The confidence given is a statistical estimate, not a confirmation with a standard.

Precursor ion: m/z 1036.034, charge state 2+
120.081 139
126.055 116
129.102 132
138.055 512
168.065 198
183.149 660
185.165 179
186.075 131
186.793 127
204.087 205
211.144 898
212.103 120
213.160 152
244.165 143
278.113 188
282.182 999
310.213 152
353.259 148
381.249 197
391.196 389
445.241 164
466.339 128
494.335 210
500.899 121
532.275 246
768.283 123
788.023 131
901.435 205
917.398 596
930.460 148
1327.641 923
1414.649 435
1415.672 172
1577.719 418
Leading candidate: VLPLAYSPETVSFYEDLK (90%)
PTMs: none
Chemical formula: C98H147N19O30
Bonds covered: 5 of 17
Residues the ladder does not order: V1-L2, L4-A5, Y6-S7, P8-V11, S12-K18
Identified fragments:
F immonium	120.081
y1-H2O	129.102
a2	185.165
b2	213.160
internal PLA	282.182
b3	310.213
internal PLAY	445.241
a5	466.339
b5	494.335
internal PLAYS	532.275
y7	901.435
y11	1327.641
y13	1577.719

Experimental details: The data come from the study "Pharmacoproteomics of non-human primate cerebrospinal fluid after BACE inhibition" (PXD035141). Source species: Macaca mulatta. Conditions of this sample: material: cerebrospinal fluid. Proteins were subjected to digestion with trypsin. Acquired on Q Exactive with HCD.